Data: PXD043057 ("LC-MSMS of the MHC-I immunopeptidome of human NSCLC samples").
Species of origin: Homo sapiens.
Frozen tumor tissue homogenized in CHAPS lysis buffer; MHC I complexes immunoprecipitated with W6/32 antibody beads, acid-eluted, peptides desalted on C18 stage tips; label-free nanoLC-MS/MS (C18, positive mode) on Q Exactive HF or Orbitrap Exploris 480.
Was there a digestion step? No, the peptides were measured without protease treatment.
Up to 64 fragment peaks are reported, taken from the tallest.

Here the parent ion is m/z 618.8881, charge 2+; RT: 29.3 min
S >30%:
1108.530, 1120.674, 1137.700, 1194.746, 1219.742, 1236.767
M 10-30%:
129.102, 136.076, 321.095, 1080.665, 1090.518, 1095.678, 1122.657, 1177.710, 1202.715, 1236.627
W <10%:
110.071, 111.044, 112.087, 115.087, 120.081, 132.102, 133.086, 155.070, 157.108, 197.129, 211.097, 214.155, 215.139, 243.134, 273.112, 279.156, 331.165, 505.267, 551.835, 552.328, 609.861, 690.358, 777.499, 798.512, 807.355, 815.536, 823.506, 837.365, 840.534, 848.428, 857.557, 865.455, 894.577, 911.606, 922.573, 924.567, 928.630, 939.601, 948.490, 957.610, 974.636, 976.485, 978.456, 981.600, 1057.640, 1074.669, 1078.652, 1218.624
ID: RRFIKRVYV (prob. 90%)
Elemental formula: C58H97N19O11
Monoisotopic mass: 1235.7615 Da
Backbone bonds with an ion: 4 of 8
Protein: Spastin (SPAST, Q9UBP0)
Residues: 498-506
Protein's organism: Homo sapiens
Measured neutral mass: 1235.762 Da
Fragment matches: 112.087 [Imm-R-NH3] | 120.081 [Imm-F] | 136.076 [Imm-Y] | 551.835 [b8-NH3 2+] | 777.499 [y6] | 840.534 [b6-NH3] | 857.557 [b6] | 924.567 [y7] | 939.601 [b7-NH3] | 1080.665 [y8] | 1236.767 [prec]